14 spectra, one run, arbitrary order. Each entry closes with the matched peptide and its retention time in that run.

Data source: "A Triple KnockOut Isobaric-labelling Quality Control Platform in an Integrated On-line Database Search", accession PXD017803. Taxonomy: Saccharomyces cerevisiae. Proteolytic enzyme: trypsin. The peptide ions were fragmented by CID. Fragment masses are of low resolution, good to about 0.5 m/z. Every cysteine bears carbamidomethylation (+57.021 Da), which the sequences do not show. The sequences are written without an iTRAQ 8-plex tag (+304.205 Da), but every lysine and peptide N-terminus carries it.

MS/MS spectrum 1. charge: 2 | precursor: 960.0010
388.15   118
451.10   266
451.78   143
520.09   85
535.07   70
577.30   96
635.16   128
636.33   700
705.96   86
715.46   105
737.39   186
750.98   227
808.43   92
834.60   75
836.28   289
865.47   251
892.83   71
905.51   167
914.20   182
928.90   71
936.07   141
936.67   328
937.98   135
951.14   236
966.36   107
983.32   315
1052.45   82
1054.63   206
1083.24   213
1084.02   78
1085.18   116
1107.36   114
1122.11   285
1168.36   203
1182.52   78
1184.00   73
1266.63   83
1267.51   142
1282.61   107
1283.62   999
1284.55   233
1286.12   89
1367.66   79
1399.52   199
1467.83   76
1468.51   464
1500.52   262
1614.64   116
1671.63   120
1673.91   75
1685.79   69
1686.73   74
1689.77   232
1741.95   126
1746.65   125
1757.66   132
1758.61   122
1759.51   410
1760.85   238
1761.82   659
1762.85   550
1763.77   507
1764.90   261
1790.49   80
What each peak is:
451.10 y1
636.33 y3
865.47 y5
936.67 y6
1083.24 y7
1182.52 y8
1399.52 y10
1500.52 y11
520.09 b2
577.30 b3
737.39 b4
836.28 b5
983.32 b6
1168.36 b8
1283.62 b9
1468.51 b11
966.36 b6-NH3
750.98 y11++ or y4
951.14 precursor-H2O++
1284.55 b9 isotope
Top hit: NTGCVFANDANK
How sure: firm
Not ruled out: n/a
Elution time: 9.2 minutes

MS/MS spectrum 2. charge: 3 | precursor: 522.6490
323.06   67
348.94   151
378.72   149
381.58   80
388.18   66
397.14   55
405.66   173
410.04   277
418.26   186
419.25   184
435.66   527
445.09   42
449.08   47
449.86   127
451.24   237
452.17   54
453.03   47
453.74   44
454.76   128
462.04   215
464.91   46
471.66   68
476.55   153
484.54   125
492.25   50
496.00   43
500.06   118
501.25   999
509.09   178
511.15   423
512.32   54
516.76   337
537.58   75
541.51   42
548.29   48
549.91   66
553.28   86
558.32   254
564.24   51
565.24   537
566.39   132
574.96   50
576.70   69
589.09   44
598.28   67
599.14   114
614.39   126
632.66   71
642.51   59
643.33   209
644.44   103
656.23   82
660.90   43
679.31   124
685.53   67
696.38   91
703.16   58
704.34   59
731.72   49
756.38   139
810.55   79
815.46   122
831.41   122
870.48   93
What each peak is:
451.24 y1
565.24 y2
696.38 y3
405.66 y4++
418.26 b1
643.33 b3
756.38 b4
378.72 b4++
870.48 b5
435.66 b5++
501.25 b6++
558.32 b7++
548.29 y2-NH3
679.31 y3-NH3
516.76 precursor-H2O+++
452.17 y1 isotope
566.39 y2 isotope
644.44 b3 isotope
Top hit: IPQINMNK
How sure: firm
Not ruled out: n/a
Elution time: 22.4 minutes

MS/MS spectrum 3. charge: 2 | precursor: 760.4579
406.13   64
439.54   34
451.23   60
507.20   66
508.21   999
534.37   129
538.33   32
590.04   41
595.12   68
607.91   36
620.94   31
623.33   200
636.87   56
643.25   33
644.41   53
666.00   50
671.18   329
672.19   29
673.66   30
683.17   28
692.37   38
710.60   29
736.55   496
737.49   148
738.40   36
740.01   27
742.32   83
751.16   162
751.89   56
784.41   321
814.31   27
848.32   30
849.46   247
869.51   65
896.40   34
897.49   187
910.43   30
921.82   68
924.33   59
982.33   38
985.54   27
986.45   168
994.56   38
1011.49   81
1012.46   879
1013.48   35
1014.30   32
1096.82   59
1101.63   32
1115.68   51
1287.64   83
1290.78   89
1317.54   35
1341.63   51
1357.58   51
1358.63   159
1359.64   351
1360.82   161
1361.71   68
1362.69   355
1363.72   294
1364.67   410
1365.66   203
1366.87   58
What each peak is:
451.23 y1
508.21 y2
623.33 y3
736.55 y4
849.46 y5
986.45 y6
406.13 b1
534.37 b2
671.18 b3
784.41 b4
897.49 b5
1012.46 b6
994.56 b6-H2O
643.25 a3
869.51 a5
751.16 precursor-H2O++
672.19 b3 isotope
737.49 y4 isotope
1013.48 b6 isotope
Top hit: TQHILDGK
How sure: firm
Not ruled out: n/a
Elution time: 6.9 minutes

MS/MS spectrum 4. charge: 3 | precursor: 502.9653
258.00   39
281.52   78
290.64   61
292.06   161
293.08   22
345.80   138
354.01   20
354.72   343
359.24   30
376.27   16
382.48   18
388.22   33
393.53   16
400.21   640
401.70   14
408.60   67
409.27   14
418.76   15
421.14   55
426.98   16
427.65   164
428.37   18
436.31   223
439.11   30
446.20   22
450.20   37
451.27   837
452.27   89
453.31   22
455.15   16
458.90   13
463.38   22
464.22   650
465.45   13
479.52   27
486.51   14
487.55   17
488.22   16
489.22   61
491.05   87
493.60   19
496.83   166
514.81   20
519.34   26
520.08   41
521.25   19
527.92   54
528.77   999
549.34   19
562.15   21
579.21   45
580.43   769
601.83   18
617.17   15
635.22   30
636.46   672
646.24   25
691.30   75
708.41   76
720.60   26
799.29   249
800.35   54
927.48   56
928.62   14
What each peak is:
451.27 y1
580.43 y2
708.41 y3
354.72 y3++
436.31 y4++
489.22 b2
636.46 b3
799.29 b4
400.21 b4++
927.48 b5
464.22 b5++
528.77 b6++
427.65 y4-NH3++ or y4-H2O++
496.83 precursor-H2O+++
452.27 y1 isotope
800.35 b4 isotope
928.62 b5 isotope
Top hit: ALFYQEK
How sure: firm
Not ruled out: n/a
Elution time: 18.1 minutes

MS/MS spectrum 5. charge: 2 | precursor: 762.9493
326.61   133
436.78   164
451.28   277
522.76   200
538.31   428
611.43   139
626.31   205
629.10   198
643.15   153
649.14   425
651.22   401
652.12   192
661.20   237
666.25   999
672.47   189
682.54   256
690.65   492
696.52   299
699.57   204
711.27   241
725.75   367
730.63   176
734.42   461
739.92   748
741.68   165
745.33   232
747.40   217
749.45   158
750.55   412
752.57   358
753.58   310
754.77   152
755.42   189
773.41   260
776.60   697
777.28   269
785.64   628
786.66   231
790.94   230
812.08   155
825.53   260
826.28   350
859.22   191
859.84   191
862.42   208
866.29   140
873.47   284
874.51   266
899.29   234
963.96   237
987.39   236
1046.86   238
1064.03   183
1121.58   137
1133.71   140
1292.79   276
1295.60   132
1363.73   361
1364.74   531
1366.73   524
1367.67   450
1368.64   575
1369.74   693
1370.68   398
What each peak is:
538.31 y2
651.22 y3
752.57 y4
899.29 y5
1133.71 y7
626.31 b3
773.41 b4
987.39 b6
755.42 b4-H2O
451.28 y1 or a2
652.12 y3 isotope
Top hit: SSFFTLSK
How sure: firm
Not ruled out: n/a
Elution time: 27.1 minutes

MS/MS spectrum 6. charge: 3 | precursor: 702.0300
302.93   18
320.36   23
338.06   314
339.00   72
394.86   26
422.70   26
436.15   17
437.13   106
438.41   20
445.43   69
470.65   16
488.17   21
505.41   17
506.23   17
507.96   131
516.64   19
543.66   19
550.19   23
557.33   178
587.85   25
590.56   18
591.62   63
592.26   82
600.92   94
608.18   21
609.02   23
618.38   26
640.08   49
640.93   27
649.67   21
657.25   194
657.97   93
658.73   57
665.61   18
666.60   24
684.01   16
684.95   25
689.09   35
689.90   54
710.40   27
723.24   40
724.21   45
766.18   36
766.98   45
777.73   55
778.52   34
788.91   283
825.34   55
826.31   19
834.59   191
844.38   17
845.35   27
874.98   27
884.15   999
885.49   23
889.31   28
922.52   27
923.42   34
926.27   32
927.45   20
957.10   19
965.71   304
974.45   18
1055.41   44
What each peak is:
338.06 y2
437.13 y3
550.19 y4
710.40 y5
825.34 y6
926.27 y7
1055.41 y8
608.18 y9++
618.38 b3
834.59 b12++
884.15 b13++
965.71 b14++
826.31 y6 isotope
927.45 y7 isotope
Top hit: SILAVTCETDCLVYR
How sure: firm
Not ruled out: n/a
Elution time: 34.2 minutes

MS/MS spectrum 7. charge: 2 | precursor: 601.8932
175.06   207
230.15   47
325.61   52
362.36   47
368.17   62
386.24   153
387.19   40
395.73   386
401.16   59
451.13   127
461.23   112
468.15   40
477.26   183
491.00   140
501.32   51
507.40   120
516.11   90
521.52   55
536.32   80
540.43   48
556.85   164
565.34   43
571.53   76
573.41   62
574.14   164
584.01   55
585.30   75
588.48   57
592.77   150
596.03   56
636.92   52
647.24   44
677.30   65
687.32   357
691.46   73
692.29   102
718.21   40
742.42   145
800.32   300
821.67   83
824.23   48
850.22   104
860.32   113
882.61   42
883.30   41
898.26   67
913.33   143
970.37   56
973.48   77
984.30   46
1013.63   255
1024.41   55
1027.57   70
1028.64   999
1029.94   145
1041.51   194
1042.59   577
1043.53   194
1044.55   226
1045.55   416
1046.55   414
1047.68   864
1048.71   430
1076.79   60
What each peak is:
175.06 y1
516.11 y4
742.42 y6
461.23 b2
574.14 b3
687.32 b4
800.32 b5
913.33 b6
1028.64 b7
592.77 precursor-H2O++
Top hit: GVLIILDR
How sure: firm
Not ruled out: n/a
Elution time: 32.1 minutes

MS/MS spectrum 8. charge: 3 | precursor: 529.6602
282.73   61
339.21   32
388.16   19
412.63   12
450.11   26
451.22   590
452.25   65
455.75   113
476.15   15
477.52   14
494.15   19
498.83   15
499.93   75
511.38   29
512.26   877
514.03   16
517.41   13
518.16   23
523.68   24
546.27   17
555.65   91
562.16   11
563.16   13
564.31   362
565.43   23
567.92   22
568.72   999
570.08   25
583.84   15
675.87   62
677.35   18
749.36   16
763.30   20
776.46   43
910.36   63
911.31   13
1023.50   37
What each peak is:
451.22 y1
564.31 y2
282.73 y2++
339.21 y3++
763.30 b4
910.36 b5
455.75 b5++
1023.50 b6
512.26 b6++
568.72 b7++
523.68 precursor-H2O+++
452.25 y1 isotope
565.43 y2 isotope
911.31 b5 isotope
Top hit: ELSEFLIK
How sure: firm
Not ruled out: n/a
Elution time: 36.1 minutes

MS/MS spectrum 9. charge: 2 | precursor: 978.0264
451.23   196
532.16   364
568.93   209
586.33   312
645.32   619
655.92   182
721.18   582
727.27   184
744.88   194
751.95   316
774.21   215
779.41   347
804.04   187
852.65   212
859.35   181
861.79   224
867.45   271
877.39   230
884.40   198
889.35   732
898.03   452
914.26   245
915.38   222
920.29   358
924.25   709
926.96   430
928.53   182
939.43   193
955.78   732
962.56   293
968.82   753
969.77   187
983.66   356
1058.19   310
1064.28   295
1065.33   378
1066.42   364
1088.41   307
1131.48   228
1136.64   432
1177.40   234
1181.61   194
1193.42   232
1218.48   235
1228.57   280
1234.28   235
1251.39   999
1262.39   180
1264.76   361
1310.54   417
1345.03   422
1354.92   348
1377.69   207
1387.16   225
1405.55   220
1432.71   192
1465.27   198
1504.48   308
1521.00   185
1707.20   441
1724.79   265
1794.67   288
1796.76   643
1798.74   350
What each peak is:
451.23 y1
1066.42 y6
1181.61 y7
1310.54 y8
655.92 y8++
532.16 b2
645.32 b3
774.21 b4
889.35 b5
1262.39 b8
1504.48 b10
1405.55 y9-H2O
968.82 precursor-H2O++
Top hit: NLLEDDEEELK
How sure: firm
Not ruled out: n/a
Elution time: 23.4 minutes

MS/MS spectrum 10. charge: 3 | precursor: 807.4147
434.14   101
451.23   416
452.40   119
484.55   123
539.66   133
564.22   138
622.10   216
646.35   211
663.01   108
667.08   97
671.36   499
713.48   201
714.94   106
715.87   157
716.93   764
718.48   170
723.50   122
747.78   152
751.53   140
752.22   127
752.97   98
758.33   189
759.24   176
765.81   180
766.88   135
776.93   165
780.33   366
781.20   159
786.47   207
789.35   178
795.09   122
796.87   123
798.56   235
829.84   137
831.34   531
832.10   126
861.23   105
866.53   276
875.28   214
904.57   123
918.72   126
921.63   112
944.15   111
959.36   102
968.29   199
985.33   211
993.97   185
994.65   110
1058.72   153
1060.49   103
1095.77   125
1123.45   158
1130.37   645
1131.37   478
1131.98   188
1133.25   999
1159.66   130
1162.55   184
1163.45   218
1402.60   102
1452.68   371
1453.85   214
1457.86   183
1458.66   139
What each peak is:
451.23 y1
671.36 y3
831.34 y4
968.29 y5
622.10 y7++
765.81 y10++
993.97 y14++
434.14 b1
646.35 b3
539.66 b7++
1452.68 b10
875.28 b12++
1060.49 b7-H2O
786.47 b11-H2O++
866.53 b12-H2O++
452.40 y1 isotope
1453.85 b10 isotope
Top hit: EVIIMSTVCDHCGYK
How sure: firm
Not ruled out: n/a
Elution time: 23.1 minutes

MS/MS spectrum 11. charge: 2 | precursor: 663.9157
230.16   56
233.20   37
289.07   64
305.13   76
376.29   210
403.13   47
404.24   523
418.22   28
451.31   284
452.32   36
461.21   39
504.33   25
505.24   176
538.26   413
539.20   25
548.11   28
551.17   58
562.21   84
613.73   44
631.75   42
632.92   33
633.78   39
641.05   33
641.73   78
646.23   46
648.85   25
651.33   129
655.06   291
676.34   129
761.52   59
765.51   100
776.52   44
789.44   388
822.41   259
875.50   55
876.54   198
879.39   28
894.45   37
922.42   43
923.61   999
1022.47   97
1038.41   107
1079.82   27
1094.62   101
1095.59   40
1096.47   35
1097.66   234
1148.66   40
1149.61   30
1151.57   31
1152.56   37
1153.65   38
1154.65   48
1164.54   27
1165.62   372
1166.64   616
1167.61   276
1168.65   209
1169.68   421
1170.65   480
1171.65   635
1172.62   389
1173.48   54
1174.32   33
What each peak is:
451.31 y1
538.26 y2
651.33 y3
765.51 y4
822.41 y5
923.61 y6
404.24 b1
505.24 b2
562.21 b3
676.34 b4
789.44 b5
876.54 b6
376.29 a1
761.52 a5
655.06 precursor-H2O++
452.32 y1 isotope
539.20 y2 isotope
Top hit: VTGNISK
How sure: firm
Not ruled out: n/a
Elution time: 7.5 minutes

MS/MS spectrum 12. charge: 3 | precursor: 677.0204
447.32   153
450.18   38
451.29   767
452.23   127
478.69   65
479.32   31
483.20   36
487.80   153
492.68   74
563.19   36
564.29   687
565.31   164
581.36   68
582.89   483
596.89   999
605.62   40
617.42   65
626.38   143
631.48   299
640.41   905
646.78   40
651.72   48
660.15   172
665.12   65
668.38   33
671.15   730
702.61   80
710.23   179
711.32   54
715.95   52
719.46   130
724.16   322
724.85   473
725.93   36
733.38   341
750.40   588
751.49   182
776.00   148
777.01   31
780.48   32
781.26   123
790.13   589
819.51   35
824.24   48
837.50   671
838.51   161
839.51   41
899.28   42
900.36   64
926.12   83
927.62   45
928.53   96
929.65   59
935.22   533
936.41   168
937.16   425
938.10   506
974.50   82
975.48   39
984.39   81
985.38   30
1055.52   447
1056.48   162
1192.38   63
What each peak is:
451.29 y1
564.29 y2
750.40 y3
837.50 y4
974.50 y5
487.80 y5++
660.15 y8++
724.85 y9++
581.36 b2
710.23 b3
824.24 b4
984.39 b5
492.68 b5++
1055.52 b6
1192.38 b7
596.89 b7++
640.41 b8++
733.38 b9++
790.13 b10++
819.51 y4-H2O
563.19 b2-H2O
631.48 b8-H2O++
671.15 precursor-H2O+++
565.31 y2 isotope
711.32 b3 isotope
751.49 y3 isotope
838.51 y4 isotope
975.48 y5 isotope
985.38 b5 isotope
1056.48 b6 isotope
Top hit: FEENCAHSWIK
How sure: firm
Not ruled out: n/a
Elution time: 16.8 minutes

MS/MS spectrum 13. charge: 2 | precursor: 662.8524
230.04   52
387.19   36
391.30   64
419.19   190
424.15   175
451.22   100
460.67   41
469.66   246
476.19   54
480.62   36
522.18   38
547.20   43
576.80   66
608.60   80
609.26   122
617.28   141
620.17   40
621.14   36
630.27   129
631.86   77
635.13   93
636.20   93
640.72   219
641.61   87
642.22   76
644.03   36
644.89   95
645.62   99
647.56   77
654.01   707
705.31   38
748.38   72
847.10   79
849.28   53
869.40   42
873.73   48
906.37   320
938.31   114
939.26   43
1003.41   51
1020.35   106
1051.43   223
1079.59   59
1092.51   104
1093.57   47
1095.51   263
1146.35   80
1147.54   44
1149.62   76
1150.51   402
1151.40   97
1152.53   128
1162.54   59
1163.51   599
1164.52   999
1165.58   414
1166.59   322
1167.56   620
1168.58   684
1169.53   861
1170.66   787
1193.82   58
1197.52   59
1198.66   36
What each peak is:
387.19 y3
547.20 y4
748.38 y6
849.28 y7
906.37 y8
419.19 b1
476.19 b2
938.31 b6
1051.43 b7
1150.51 b8
391.30 a1
654.01 precursor-H2O++
939.26 b6 isotope
1151.40 b8 isotope
Top hit: NGTSNCIVR
How sure: firm
Not ruled out: n/a
Elution time: 4.0 minutes

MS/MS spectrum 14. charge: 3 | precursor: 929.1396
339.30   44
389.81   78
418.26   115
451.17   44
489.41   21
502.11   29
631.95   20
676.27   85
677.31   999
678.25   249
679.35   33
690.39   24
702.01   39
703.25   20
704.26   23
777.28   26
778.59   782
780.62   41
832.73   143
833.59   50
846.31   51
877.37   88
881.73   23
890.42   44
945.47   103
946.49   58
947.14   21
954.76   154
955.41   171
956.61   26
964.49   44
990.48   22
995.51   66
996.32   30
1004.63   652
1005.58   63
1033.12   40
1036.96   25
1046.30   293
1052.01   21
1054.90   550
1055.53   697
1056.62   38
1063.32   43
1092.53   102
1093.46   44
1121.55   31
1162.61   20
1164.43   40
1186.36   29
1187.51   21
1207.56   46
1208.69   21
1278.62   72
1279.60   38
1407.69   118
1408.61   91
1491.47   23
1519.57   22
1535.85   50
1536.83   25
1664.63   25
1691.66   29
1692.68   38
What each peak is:
451.17 y1
677.31 y3
339.30 y3++
778.59 y4
389.81 y4++
877.37 y5
1121.55 y7
418.26 b1
489.41 b2
846.31 b5
945.47 b6
1092.53 b7
1207.56 b8
1278.62 b9
1407.69 b10
704.26 b10++
1535.85 b11
1664.63 b12
832.73 b12++
890.42 b13++
955.41 b14++
1004.63 b15++
1054.90 b16++
995.51 b15-H2O++
1046.30 b16-H2O++ or b16-NH3++
678.25 y3 isotope
946.49 b6 isotope
1093.46 b7 isotope
1208.69 b8 isotope
1279.60 b9 isotope
1408.61 b10 isotope
1536.83 b11 isotope
Top hit: IANNEVFDAEQEDEVTPEK
How sure: firm
Not ruled out: n/a
Elution time: 23.6 minutes